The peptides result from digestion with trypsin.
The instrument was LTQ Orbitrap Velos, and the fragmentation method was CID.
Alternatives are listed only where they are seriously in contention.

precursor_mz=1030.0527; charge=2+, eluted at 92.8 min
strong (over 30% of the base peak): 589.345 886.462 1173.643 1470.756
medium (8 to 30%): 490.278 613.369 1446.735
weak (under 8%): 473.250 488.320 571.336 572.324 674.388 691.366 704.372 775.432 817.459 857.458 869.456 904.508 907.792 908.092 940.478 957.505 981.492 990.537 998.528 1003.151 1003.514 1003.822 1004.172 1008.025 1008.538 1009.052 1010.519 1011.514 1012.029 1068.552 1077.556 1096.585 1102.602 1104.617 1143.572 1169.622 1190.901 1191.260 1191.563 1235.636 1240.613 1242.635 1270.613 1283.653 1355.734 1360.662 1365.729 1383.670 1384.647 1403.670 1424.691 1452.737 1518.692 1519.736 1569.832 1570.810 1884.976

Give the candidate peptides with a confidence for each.
LRTIEGTDAWVLDVPAFR (99%)

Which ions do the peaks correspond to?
[(589.345, "y(5)"), (1470.756, "b(13)"), (886.462, "b(8)"), (1173.643, "y(10)"), (1446.735, "y(13)"), (613.369, "b(5)"), (490.278, "y(4)"), (1569.832, "b(14)"), (1452.737, "b(13)-H2O"), (473.250, "y(4)-NH3"), (572.324, "y(5)-NH3"), (704.372, "y(6)"), (940.478, "b(9)-NH3"), (1884.976, "b(17)"), (817.459, "y(7)"), (869.456, "b(16)^2"), (1242.635, "b(11)"), (1355.734, "b(12)"), (1143.572, "b(10)"), (957.505, "b(9)"), (1102.602, "y(9)")]

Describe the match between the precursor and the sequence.
Calc. m/z 1030.0522, error +0.5 ppm.